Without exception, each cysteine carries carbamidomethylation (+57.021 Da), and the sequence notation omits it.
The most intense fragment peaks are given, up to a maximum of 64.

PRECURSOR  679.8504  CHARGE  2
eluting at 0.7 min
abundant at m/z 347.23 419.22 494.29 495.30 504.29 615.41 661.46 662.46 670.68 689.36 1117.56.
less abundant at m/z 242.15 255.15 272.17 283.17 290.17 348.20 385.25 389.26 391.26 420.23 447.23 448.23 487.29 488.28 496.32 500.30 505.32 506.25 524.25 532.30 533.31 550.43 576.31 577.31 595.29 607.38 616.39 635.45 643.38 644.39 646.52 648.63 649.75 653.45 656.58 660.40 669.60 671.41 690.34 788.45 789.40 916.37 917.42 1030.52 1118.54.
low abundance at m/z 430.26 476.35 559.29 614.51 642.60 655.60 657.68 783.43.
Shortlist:
1. LQSNQVLESANR - 99%
Modifications: none
Chemical formula: C55H95N19O21
Precursor mass error: -6.4 ppm
Bonds covered: 6 of 11
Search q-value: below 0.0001
Order taken from the database: L1-Q2, N4-Q5, S9-R12
Annotation: 447.23 = y_4 | 576.31 = y_5 | 689.36 = y_6 | 788.45 = y_7 | 1030.52 = y_9 | 1117.56 = y_10 | 242.15 = b_2 | 783.43 = b_7 | 272.17 = y_2-NH3 | 430.26 = y_4-NH3 | 670.68 = precursor-H2O 2+ | 448.23 = y_4 isotope | 577.31 = y_5 isotope | 690.34 = y_6 isotope | 789.40 = y_7 isotope | 1118.54 = y_10 isotope

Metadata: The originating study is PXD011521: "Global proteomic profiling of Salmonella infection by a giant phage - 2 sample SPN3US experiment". The proteins had been digested by trypsin. Data were collected on LTQ Orbitrap Velos. The fragment scans are low resolution (about ±0.5 m/z).